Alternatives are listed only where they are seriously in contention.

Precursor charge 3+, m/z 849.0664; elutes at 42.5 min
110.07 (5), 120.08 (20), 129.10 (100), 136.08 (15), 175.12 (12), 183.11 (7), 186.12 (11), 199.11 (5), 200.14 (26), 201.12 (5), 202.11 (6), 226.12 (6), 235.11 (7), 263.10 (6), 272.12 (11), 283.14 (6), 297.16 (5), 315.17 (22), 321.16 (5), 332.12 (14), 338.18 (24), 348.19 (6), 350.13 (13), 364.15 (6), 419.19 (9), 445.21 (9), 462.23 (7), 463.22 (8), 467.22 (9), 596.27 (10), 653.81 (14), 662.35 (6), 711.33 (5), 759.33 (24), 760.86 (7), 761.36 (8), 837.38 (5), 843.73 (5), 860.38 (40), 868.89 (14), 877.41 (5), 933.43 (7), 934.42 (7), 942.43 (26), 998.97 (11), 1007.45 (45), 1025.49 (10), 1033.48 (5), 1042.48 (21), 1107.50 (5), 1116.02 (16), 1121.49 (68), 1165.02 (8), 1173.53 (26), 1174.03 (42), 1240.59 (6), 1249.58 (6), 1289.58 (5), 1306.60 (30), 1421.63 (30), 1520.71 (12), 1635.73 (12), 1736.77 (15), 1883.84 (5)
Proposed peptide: AKDFSLFTDVDGKNFTYEEYR
Estimated probability: 99%
Elemental formula: C116H165N27O38; Theoretical neutral mass: 2544.1809 Da; Cleavages seen: 19 of 20; Measured neutral mass: 2544.177 Da; Residues the ladder does not order: A1-K2
Fragment ions: y1 at 175.12, y2 at 338.18, y3 at 467.22, y4 at 596.27, y5 at 759.33, y6 at 860.38, y7 at 1007.45, y8 at 1121.49, y9 at 1249.58, y10 at 1306.60, y10²⁺ at 653.81, y11 at 1421.63, y12 at 1520.71, y12²⁺ at 760.86, y13 at 1635.73, y14 at 1736.77, y14²⁺ at 868.89, y15 at 1883.84, y15²⁺ at 942.43, y16²⁺ at 998.97, y17²⁺ at 1042.48, y18²⁺ at 1116.02, y19²⁺ at 1173.53, b2 at 200.14, b3 at 315.17, b4 at 462.23, b6 at 662.35, b9 at 1025.49, y2-NH3 at 321.16, y10-NH3 at 1289.58, y15-H2O²⁺ at 933.43, y17-H2O²⁺ at 1033.48, y18-NH3²⁺ at 1107.50, y19-NH3²⁺ at 1165.02, b2-NH3 at 183.11, b3-H2O at 297.16, b4-NH3 at 445.21, b14-NH3²⁺ at 761.36, internal GK at 186.12, internal SL at 201.12, internal FS at 235.11, internal DF at 263.10, internal VDG at 272.12, internal DFS-H2O at 332.12, internal FSL at 348.19, internal DFS at 350.13, internal FTD at 364.15, internal DFSL at 463.22, immonium F at 120.08, immonium Y at 136.08, y19²⁺ isotope at 1174.03

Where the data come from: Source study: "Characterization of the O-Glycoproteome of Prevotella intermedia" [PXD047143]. Taxonomy: Prevotella intermedia ATCC 25611 = DSM 20706. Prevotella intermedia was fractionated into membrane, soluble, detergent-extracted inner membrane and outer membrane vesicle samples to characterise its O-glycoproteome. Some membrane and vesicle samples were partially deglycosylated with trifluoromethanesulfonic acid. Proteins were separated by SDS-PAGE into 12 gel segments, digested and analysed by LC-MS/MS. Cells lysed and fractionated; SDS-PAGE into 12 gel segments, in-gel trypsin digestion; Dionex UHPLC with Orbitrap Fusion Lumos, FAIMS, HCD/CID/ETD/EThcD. Experimental condition: strain: ATCC 25611. Peptides were generated by digestion with trypsin. The experiment used Orbitrap Fusion Lumos as its mass spectrometer.